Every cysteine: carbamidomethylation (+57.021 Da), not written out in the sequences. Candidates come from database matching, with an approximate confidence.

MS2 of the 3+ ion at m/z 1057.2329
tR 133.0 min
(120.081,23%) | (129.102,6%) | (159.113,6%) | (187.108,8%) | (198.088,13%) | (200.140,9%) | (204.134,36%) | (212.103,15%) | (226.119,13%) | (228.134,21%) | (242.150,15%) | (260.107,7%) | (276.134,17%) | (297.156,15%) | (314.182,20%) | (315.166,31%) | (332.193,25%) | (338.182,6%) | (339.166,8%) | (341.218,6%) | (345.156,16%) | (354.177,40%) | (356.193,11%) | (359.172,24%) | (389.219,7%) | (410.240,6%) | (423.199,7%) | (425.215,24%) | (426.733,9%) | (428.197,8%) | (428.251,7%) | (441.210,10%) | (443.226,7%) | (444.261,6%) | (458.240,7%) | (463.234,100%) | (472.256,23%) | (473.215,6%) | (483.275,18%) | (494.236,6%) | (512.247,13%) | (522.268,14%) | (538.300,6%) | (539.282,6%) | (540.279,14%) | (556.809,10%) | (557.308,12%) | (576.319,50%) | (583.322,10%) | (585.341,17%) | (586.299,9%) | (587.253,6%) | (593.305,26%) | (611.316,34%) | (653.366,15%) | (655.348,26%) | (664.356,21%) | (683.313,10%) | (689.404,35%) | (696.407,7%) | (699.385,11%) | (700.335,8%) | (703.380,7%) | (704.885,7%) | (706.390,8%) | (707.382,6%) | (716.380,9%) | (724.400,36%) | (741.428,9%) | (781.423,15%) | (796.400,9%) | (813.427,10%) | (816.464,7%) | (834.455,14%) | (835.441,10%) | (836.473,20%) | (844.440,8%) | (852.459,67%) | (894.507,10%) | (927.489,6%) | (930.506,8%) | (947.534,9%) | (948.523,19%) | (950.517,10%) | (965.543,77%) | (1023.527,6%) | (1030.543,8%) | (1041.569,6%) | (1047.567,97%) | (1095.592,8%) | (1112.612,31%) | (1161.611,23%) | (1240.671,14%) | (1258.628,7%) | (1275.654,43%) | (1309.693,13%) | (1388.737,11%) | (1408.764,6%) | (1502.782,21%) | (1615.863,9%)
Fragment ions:
- y2 +GK, 204.134
- y3 +Q, 332.193
- y4 +M, 463.234
- y5 +I, 576.319
- y6 +L, 689.404
- y7 +F, 836.473
- y8 +N, 950.517
- y9 +P, 1047.567
- y10 +N, 1161.611
- y11 +N, 1275.654
- y12 +I, 1388.737
- y13 +N, 1502.782
- y14 +L, 1615.863
- b3 +APQ, 297.156
- b4 +Q, 425.215
- b5 +S, 512.247
- b6 +V, 611.316
- b7 +L, 724.400
- b8 +Q, 852.459
- b9 +L, 965.543
- b10 +F, 1112.612
- b11 +Q, 1240.671
- y1-18, 129.102
- y2-17, 187.108
- y3-18, 314.182
- y3-17, 315.166
- y9-17, 1030.543
- y11-17, 1258.628
- b5-18, 494.236
- b6-18, 593.305
- b7-18, 706.390
- b8-18, 834.455
- b9-18, 947.534
- b9-17, 948.523
- b10-17, 1095.592
- b12-18, 1309.693
- b13-18, 1408.764
- a6, 583.322
- a7, 696.407
- int(VQ-28), 200.140
- int(NP), 212.103
- int(PQ), 226.119
- int(VQ), 228.134
- int(LQ), 242.150
- int(MQ), 260.107
- int(FQ), 276.134
- int(VLQ), 341.218
- int(PQQ), 354.177
- int(QLN), 356.193
- int(PNF), 359.172
- int(QLF), 389.219
- int(QSVL), 428.251
- int(PQQS), 441.210
- int(QQSV), 443.226
- int(PNFL), 472.256
- int(NPNF), 473.215
- int(PQQSV), 540.279
- int(PNFLI), 585.341
- int(PQQSVL), 653.366
- int(PNFLIM), 716.380
- immonium F, 120.081
Possible sequences:
* APQQSVLQLFQSVQLNINNPNFLIMQGK (very strong)
Molecular formula: C142H229N39O41S
Share of listed intensity explained: 78%
Residues whose order the peaks leave open: A1-Q3, S12-Q14, G27-K28

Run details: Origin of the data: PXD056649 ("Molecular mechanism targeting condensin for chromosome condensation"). The sample was prepared from Saccharomyces cerevisiae. Purified proteins crosslinked with BS3 (or EDC/NHS), resolved by SDS-PAGE, bands reduced, alkylated, digested with GluC plus trypsin or trypsin only; EASY-Spray 50 cm C18 nanoLC, Orbitrap Fusion Lumos, high/high MS and MS2 in Orbitrap. Proteolysis was carried out with trypsin. The instrument used was Orbitrap Fusion Lumos.